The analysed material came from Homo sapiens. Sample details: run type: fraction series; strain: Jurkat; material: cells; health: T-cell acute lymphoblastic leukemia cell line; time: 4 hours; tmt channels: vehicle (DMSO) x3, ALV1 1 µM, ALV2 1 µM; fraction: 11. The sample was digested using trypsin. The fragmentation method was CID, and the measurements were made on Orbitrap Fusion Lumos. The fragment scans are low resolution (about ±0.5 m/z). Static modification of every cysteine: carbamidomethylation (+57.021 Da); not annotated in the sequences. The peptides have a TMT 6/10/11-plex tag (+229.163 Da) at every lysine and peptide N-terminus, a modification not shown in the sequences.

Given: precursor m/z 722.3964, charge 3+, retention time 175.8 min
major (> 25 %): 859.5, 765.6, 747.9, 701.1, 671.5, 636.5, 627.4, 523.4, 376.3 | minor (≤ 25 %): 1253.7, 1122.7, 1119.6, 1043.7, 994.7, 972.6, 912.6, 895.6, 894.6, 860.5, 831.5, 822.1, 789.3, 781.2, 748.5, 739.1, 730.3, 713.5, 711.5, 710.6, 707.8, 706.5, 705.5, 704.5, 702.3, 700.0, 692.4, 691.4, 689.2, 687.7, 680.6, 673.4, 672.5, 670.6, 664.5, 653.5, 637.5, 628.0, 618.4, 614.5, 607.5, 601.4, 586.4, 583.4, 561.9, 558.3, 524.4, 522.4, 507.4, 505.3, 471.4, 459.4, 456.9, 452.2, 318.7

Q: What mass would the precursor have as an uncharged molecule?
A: The neutral mass is 2164.167 Da, from (m/z − 1.00728) × 3.

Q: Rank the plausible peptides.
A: AVASLPPEQMFELM(ox)K
ID confidence: 99%

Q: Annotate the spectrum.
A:
376.3 → y1
523.4 → y2
636.5 → y3
765.6 → y4
912.6 → y5
456.9 → y5++
1043.7 → y6
522.4 → y6++
586.4 → y7++
747.9 → y10++
471.4 → b3
671.5 → b5
994.7 → b8
1122.7 → b9
561.9 → b9++
1253.7 → b10
627.4 → b10++
701.1 → b11++
822.1 → b13++
505.3 → y2-H2O
894.6 → y5-H2O
653.5 → b5-H2O
895.6 → b14++ or y5-NH3
524.4 → y2 isotope
637.5 → y3 isotope
672.5 → b5 isotope

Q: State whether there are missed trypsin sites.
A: Count: 0.

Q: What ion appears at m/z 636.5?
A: The peak at m/z 636.5 comes from y3, that is, the last 3 residues (LMK), charge 1+.